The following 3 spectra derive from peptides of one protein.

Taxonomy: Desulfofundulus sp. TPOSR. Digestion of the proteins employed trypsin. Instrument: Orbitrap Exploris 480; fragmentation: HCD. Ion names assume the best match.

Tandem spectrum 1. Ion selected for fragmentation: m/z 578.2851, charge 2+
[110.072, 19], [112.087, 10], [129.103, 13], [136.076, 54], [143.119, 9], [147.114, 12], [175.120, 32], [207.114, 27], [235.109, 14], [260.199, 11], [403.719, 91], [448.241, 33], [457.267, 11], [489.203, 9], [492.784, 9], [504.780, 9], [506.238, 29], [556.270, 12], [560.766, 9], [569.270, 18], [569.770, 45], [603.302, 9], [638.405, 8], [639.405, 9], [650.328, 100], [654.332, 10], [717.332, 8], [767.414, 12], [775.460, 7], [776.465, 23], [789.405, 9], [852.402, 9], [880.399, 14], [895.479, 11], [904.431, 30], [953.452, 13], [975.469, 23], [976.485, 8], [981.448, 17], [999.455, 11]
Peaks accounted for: 112.087: imm(R-NH3) | 136.076: imm(Y) | 175.120: y1 | 207.114: a2 | 235.109: b2 | 403.719: y7++ | 506.238: b4 | 569.770: p-NH3++ | 650.328: y6 | 717.332: b7 | 789.405: y7-NH3 | 852.402: a8 | 880.399: b8 | 904.431: y8-NH3 | 953.452: a9 | 975.469: y9-NH3 | 981.448: b9
Interpretation: YADRPGGYTR (prob. 0.99)

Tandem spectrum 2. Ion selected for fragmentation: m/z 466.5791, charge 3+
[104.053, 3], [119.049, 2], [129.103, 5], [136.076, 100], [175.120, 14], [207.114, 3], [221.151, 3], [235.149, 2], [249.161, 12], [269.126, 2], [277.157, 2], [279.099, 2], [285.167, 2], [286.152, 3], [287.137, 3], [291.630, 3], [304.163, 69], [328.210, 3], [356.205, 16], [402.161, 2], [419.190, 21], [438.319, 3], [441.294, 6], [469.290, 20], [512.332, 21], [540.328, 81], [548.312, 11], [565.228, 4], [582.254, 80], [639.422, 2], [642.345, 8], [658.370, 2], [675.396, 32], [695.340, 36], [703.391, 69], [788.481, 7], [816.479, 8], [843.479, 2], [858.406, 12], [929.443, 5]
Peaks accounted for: 136.076: imm(Y) | 175.120: y1 | 235.149: b4++ | 249.161: int. YI-CO | 277.157: int. YI | 279.099: int. YD | 285.167: b2 | 286.152: y2-H2O | 287.137: y2-NH3 | 291.630: y4++ | 304.163: y2 | 328.210: a3 | 356.205: b3 | 402.161: y3-NH3 | 419.190: y3 | 441.294: a4 | 469.290: b4 | 512.332: a5 | 540.328: b5 | 565.228: y4-NH3 | 582.254: y4 | 675.396: a6 | 695.340: y5 | 703.391: b6 | 788.481: a7 | 816.479: b7 | 858.406: y6 | 929.443: y7
Interpretation: RQALAYIYDER (prob. 0.99)

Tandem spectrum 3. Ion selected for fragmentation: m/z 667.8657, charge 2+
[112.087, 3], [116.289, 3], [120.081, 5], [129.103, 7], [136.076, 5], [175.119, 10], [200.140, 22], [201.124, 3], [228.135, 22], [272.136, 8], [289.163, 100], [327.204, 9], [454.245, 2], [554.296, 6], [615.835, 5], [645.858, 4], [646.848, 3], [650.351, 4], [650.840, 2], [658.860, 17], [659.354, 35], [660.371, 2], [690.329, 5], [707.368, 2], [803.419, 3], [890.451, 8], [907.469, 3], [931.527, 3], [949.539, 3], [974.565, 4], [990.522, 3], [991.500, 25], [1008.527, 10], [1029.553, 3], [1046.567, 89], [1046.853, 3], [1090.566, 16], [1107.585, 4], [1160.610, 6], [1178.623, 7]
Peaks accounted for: 112.087: imm(R-NH3) | 120.081: imm(F) | 175.119: y1 | 200.140: a2 | 201.124: int. VT | 228.135: b2 | 272.136: y2-NH3 | 289.163: y2 | 327.204: b3 | 454.245: y7++ | 554.296: y9++ | 658.860: p-H2O++ | 659.354: p-NH3++ | 690.329: y5-NH3 | 707.368: y5 | 803.419: y6-NH3 | 890.451: y7-NH3 | 907.469: y7 | 990.522: y8-H2O | 991.500: y8-NH3 | 1008.527: y8 | 1046.567: b9 | 1090.566: y9-NH3 | 1107.585: y9 | 1160.610: b10
Interpretation: NLVTSLFRDNR (prob. 0.99)

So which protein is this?
Large ribosomal subunit protein bL17 (rplQ, A0A1M6GAK4, Desulfofundulus thermosubterraneus).

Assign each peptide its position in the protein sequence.
NLVTSLFRDNR (19-29), RQALAYIYDER (60-70), YADRPGGYTR (83-92).

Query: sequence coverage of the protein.
29% of the protein: 32 of 112 residues.